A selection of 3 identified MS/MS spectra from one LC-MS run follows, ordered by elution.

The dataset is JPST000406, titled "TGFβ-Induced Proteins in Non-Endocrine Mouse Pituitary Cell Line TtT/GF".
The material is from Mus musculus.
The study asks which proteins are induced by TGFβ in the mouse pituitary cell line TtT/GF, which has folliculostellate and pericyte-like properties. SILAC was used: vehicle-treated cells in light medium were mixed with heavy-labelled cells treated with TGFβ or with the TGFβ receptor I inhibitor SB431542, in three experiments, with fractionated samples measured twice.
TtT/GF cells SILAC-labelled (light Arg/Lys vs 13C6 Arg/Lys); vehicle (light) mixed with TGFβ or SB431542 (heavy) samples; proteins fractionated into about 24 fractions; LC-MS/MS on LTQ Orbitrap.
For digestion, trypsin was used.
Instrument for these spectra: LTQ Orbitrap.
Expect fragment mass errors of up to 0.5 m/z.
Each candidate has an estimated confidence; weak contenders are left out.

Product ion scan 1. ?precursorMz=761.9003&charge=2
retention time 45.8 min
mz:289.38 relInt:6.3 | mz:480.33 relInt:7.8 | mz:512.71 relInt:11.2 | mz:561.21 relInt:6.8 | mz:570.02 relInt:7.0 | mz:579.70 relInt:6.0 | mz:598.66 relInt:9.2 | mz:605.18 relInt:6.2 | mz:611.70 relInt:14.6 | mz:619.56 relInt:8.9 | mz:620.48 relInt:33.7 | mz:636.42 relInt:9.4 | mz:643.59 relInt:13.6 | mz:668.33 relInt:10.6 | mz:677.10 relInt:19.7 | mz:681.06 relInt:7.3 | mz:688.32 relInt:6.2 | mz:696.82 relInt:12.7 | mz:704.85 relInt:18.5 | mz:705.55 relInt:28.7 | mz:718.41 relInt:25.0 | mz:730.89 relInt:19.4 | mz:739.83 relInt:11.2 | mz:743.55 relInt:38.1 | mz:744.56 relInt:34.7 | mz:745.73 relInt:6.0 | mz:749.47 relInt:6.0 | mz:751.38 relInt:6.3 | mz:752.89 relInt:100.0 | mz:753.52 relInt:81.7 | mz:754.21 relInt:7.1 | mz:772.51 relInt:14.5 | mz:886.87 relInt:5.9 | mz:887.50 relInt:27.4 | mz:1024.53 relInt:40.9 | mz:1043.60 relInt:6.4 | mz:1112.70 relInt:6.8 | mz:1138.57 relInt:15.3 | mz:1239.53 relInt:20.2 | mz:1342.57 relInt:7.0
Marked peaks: 480.33 -> y4, 512.71 -> y8++, 570.02 -> y9++, 620.48 -> y10++, 636.42 -> b6, 643.59 -> y5, 677.10 -> y11++, 705.55 -> y12++, 751.38 -> b7, 752.89 -> p-H2O++, 772.51 -> y6, 887.50 -> y7, 1024.53 -> y8, 1043.60 -> b9, 1138.57 -> y9, 1239.53 -> y10, 1342.57 -> b12
Matches:
* IGITNHDEYSLVR[+6.0201] (confidence 0.99)
Modified residues: a heavy SILAC label on R13
Calculated mass: 1521.7883 Da
Bond coverage: 10 of 12
Organism: Mus musculus
Observed mass: 1521.786 Da

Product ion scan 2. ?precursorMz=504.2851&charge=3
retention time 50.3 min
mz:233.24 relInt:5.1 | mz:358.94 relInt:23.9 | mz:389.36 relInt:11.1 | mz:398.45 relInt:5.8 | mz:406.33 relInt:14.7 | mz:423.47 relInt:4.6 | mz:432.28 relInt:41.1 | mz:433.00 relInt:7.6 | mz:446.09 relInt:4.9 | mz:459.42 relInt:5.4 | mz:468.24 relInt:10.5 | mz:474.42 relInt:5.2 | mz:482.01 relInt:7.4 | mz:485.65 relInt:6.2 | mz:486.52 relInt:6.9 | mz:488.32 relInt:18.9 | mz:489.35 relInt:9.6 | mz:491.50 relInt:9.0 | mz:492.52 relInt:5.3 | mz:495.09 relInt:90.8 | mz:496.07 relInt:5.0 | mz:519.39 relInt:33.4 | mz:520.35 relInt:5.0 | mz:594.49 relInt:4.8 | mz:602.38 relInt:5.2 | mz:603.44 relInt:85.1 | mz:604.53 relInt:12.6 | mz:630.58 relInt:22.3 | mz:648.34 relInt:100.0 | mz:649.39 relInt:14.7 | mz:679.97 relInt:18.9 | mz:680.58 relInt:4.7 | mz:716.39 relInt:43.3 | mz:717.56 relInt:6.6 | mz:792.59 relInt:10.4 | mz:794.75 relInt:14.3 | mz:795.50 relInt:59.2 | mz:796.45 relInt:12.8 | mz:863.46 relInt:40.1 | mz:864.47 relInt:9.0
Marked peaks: 358.94 -> y6++, 389.36 -> y3, 398.45 -> b6++, 406.33 -> b3, 423.47 -> y7-H2O++, 432.28 -> y7++, 488.32 -> y4, 519.39 -> b4, 520.35 -> b4 iso1, 603.44 -> y5, 604.53 -> y5 iso1, 630.58 -> b10++, 648.34 -> b5, 649.39 -> b5 iso1, 679.97 -> b11++, 716.39 -> y6, 717.56 -> y6 iso1, 795.50 -> b6, 796.45 -> b6 iso1, 863.46 -> y7, 864.47 -> y7 iso1
Matches:
* R[+6.0201]ENLEFIDVHVK[+6.0201] (confidence 0.99)
Modified residues: a heavy SILAC label on R1 and a heavy SILAC label on K12
Calculated mass: 1509.8342 Da
Bond coverage: 9 of 11
Organism: Mus musculus
Observed mass: 1509.833 Da

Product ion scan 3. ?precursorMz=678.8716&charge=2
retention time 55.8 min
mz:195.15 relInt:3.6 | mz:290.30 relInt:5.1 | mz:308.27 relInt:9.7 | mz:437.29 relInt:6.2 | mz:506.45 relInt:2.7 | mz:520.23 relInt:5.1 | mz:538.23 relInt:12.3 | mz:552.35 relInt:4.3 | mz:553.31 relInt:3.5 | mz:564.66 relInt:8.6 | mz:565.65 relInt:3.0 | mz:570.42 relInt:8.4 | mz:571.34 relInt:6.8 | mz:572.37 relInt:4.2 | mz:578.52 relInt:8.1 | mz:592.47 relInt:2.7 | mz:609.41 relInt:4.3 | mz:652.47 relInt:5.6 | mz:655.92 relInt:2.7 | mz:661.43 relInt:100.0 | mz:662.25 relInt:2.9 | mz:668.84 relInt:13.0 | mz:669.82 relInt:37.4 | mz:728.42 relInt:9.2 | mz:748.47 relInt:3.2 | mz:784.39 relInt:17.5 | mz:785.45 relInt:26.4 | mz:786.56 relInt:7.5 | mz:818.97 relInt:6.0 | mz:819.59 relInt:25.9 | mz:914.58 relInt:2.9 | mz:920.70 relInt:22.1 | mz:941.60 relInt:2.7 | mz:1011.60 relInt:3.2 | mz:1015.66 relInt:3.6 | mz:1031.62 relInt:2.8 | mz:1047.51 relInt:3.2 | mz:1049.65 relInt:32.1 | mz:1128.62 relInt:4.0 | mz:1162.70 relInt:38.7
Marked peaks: 195.15 -> b2, 290.30 -> b3-H2O, 308.27 -> b3, 437.29 -> b4, 520.23 -> b5-H2O, 538.23 -> b5, 592.47 -> y4-NH3, 609.41 -> y4, 669.82 -> p-H2O++, 748.47 -> b7, 819.59 -> y6, 920.70 -> y7, 1031.62 -> y8-H2O, 1047.51 -> b9, 1049.65 -> y8, 1162.70 -> y9
Matches:
* GHLETPIWIER[+6.0201] (confidence 0.99)
Modified residues: a heavy SILAC label on R11
Calculated mass: 1355.7293 Da
Bond coverage: 6 of 10
Organism: Mus musculus
Observed mass: 1355.729 Da